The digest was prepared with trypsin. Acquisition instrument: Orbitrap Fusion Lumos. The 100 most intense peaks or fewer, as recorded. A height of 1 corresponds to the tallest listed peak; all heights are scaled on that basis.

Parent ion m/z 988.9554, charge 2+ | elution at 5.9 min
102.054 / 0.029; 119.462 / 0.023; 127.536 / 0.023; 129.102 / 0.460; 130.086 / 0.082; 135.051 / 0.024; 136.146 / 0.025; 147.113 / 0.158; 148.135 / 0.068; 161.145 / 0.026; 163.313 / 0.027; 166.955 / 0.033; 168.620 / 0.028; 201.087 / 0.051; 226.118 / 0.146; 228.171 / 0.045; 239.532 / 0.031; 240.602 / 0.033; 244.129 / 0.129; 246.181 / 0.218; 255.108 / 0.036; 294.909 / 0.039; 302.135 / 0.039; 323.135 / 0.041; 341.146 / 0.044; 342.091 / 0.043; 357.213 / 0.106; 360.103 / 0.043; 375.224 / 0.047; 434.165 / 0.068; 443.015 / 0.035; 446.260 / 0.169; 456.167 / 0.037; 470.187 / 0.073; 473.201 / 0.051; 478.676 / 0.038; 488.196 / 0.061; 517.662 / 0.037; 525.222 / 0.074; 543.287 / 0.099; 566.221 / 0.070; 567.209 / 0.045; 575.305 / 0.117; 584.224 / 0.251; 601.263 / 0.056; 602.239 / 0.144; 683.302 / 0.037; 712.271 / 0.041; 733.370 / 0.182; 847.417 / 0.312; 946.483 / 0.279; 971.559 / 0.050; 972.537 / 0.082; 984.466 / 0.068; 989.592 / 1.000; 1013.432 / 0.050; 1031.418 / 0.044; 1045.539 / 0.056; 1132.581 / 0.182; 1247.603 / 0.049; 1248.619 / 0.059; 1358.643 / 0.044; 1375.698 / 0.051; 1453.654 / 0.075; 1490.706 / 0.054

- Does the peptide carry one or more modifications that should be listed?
  Nope.

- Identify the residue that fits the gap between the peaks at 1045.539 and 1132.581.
  A difference of 87.042 is observed; it matches serine (S), residue mass 87.032.

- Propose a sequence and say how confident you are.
  EDDKNQDSVVNGTEAEVK
ID confidence: firm, 99%
Alternative assignments: none

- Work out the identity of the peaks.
  102.054,a1
129.102,y1-H2O
130.086,y1-NH3
147.113,y1
201.087,internal EA
228.171,y2-H2O
244.129,internal DK
246.181,y2
302.135,internal DSV
342.091,b3-H2O
357.213,y3-H2O
360.103,b3
375.224,y3
446.260,y4
470.187,b4-H2O
473.201,internal DDKN
488.196,b4
575.305,y5
584.224,b5-H2O
602.239,b5
733.370,y7
847.417,y8
946.483,y9
1013.432,b9-H2O
1031.418,b9
1045.539,y10
1132.581,y11
1247.603,y12
1358.643,y13-NH3

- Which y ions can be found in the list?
  y1, y2, y3, y4, y5, y7, y8, y9, y10, y11 and y12.

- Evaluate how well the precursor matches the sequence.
  The calculated m/z equals 988.9558; accordingly, the error equals -0.4 ppm.